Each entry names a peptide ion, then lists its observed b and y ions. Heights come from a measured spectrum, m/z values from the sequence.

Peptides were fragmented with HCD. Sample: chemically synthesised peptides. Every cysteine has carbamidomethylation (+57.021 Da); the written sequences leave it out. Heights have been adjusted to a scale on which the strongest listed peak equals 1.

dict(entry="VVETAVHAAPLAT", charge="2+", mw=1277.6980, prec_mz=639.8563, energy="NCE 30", mz=np.array([120.0655,191.1026,199.1441,304.1867,328.1867,401.2395,404.2216,425.7427,429.2344,439.7402,472.2766,488.2665,500.2715,544.8086,580.3271,599.3399,736.3988,807.4359,850.4781,878.4730,951.5258,975.5258,1080.5684,1088.6099,1159.6470,1179.6368]), intensity=np.array([0.350,0.330,0.510,0.020,0.080,0.360,0.080,0.060,0.030,0.240,0.050,0.210,0.090,0.050,0.020,0.050,0.130,0.300,0.070,1.000,0.080,0.030,0.200,0.300,0.090,0.020]), ion=["y(1)","y(2)","b(2)","y(3)","b(3)","y(4)","b(8) 2+","y(9) 2+","b(4)","b(9) 2+","y(5)","b(10) 2+","b(5)","b(11) 2+","b(12) 2+","b(6)","b(7)","b(8)","y(9)","b(9)","y(10)","b(10)","y(11)","b(11)","b(12)","y(12)"])

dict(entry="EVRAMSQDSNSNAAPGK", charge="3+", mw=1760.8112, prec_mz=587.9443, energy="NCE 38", mz=np.array([147.1128,204.1343,301.1870,372.2242,385.2194,443.2613,456.2565,557.3042,587.2970,644.3362,674.3290,689.3068,695.8044,758.3792,802.3876,845.4112,917.4146,960.4381,1004.4466,1118.4895]), intensity=np.array([0.100,0.210,1.000,0.150,0.070,0.070,0.040,0.060,0.170,0.090,0.130,0.030,0.020,0.050,0.090,0.050,0.190,0.030,0.040,0.020]), ion=["y(1)","y(2)","y(3)","y(4)","b(3)","y(5)","b(4)","y(6)","b(5)","y(7)","b(6)","y(14) 2+","b(13) 2+","y(8)","b(7)","y(9)","b(8)","y(10)","b(9)","b(10)"])

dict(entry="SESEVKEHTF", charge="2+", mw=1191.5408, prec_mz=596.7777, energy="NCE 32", mz=np.array([166.0863,217.0819,267.1339,304.1139,380.7030,404.1928,433.1565,445.2243,463.7143,488.7404,514.2382,532.2249,533.2354,553.2617,661.3304,760.3988,789.3625,889.4414,926.4214,976.4734]), intensity=np.array([0.110,1.000,0.360,0.150,0.040,0.190,0.150,0.020,0.210,0.400,0.310,0.050,0.110,0.050,0.360,0.340,0.090,0.140,0.230,0.660]), ion=["y(1)","b(2)","y(2)","b(3)","y(6) 2+","y(3)","b(4)","y(7) 2+","b(8) 2+","y(8) 2+","b(9) 2+","b(5)","y(4)","y(9) 2+","y(5)","y(6)","b(7)","y(7)","b(8)","y(8)"])

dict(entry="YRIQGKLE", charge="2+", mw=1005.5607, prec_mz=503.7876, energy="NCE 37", mz=np.array([148.0604,261.1445,320.1717,373.7190,422.2560,430.2610,433.2558,561.3143,574.3195,618.3358,746.4308]), intensity=np.array([0.260,0.250,0.170,0.030,0.110,0.400,0.080,0.300,0.030,0.420,1.000]), ion=["y(1)","y(2)","b(2)","b(6) 2+","y(7) 2+","b(7) 2+","b(3)","b(4)","y(5)","b(5)","b(6)"])

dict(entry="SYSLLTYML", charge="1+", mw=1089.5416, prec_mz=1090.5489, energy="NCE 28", mz=np.array([251.1026,263.1424,338.1347,451.2187,564.3028,665.3505]), intensity=np.array([0.474,0.579,0.947,1.000,0.605,0.763]), ion=["b(2)","y(2)","b(3)","b(4)","b(5)","b(6)"])

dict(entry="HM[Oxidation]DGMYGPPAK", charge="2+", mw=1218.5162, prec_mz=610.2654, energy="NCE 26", mz=np.array([147.1128,285.1016,315.2027,400.1285,412.2554,453.1677,469.2769,541.7359,588.1905,632.3402,751.2538,808.2753,820.4022,935.4291,1073.4180,1082.4645]), intensity=np.array([0.230,0.560,0.280,0.140,0.310,0.190,0.320,0.190,0.210,0.220,0.240,0.570,0.420,1.000,0.210,0.760]), ion=["y(1)","b(2)","y(3)","b(3)","y(4)","b(8) 2+","y(5)","y(10) 2+","b(5)","y(6)","b(6)","b(7)","y(8)","y(9)","b(10)","y(10)"])

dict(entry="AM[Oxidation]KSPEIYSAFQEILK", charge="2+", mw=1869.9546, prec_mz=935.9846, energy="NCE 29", mz=np.array([147.1128,219.0798,260.1969,347.1747,373.2809,434.2068,502.3235,630.3821,660.3021,719.3848,749.8478,773.3862,777.4505,806.3898,826.9484,848.4876,935.5197,1023.4816,1094.5187,1098.5830,1211.6670,1340.7096,1437.7625,1524.7944,1652.8894]), intensity=np.array([0.150,0.330,0.120,0.370,0.040,0.600,0.050,0.070,0.050,0.080,0.060,0.070,0.080,0.040,0.260,0.070,0.210,0.040,0.030,0.290,0.110,0.030,1.000,0.360,0.080]), ion=["y(1)","b(2)","y(2)","b(3)","y(3)","b(4)","y(4)","y(5)","b(6)","y(12) 2+","b(13) 2+","b(7)","y(6)","b(14) 2+","y(14) 2+","y(7)","y(8)","b(9)","b(10)","y(9)","y(10)","y(11)","y(12)","y(13)","y(14)"])